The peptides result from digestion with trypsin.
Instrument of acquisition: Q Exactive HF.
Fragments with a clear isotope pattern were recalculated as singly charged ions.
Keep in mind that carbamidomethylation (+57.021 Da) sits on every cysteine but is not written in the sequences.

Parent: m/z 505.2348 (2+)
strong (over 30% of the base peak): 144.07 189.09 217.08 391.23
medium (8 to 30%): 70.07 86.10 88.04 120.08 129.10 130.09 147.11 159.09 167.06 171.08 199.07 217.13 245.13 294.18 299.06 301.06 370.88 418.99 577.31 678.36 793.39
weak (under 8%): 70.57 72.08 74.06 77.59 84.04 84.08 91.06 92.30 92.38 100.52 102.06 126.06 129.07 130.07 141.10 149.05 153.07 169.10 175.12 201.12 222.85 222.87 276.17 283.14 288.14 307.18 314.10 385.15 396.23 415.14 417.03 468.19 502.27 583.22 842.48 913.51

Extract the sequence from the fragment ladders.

Taking the precursor at m/z 505.2348 with its charge of 2+, we get a neutral mass of 1008.455 Da.

y series (read from the C-terminus; start 19.018, water plus a proton):
y1 147.11: +128.09 = K
y2 294.18: +147.07 = F
y3 391.23: +97.05 = P
y4 577.31: +186.08 = W
y5 678.36: +101.05 = T
y6 793.39: +115.03 = D
From: last y ion; to: whole peptide (MH+); difference: 216.07 = a gap that may be D + T, or E + S (this step gives no order)

Partial sequence: <gap 216.07>DTWPFK.

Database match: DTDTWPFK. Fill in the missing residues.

216.07: DT, 216.075 by calculation
Calculated mass 1008.455 Da; observed 1008.455 Da.

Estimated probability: 99%
Peak assignments: 147.11 y_1+; 294.18 y_2+; 391.23 y_3+; 577.31 y_4+; 678.36 y_5+; 793.39 y_6+; 217.08 b_2+; 129.10 y_1-H2O+; 130.09 y_1-NH3+; 276.17 y_2-H2O+; 199.07 b_2-H2O+; 314.10 b_3-H2O+; 415.14 b_4-H2O+; 88.04 a_1+; 189.09 a_2+; 217.13 int PF-CO; 245.13 int PF; 288.14 int TW; 70.07 imm(P); 74.06 imm(T); 84.08 imm(K-NH3); 120.08 imm(F); 159.09 imm(W)